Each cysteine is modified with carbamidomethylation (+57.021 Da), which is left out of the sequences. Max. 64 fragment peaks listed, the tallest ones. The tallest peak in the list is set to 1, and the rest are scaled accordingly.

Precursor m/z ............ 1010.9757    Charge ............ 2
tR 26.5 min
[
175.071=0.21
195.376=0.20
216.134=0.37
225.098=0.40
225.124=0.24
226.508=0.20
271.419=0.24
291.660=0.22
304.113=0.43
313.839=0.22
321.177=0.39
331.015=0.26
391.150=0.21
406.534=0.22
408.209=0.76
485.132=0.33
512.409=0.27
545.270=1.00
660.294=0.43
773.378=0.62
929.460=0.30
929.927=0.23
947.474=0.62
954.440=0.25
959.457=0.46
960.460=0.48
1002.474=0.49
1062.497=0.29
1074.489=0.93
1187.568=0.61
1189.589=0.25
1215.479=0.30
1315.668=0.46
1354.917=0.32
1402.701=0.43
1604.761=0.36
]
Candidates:
* ISSESDSKIDWLDHSSSK (0.99)
Modifications: none | Mass error: -0.8 ppm | Bond coverage: 12 of 17 | Protein's organism: Flavobacterium johnsoniae | Neutral mass: 2019.937 Da
Explained peaks: 545.270 -> y5, 1074.489 -> y9, 408.209 -> y4, 947.474 -> b9, 773.378 -> y7, 1187.568 -> y10, 1002.474 -> precursor-NH3²⁺, 960.460 -> y8 M+1, 959.457 -> y8, 1315.668 -> y11, 660.294 -> y6, 304.113 -> int. SSE, 1402.701 -> y12, 225.098 -> int. HS, 321.177 -> y3, 216.134 -> y2-H2O, 1604.761 -> y14, 929.460 -> b9-H2O, 1062.497 -> b10, 954.440 -> y17²⁺, 391.150 -> int. SSES, 175.071 -> int. SS

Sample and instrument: The sample was taken from Flavobacterium johnsoniae UW101. The sample was digested using trypsin. Note that the instrument was Orbitrap Fusion Lumos.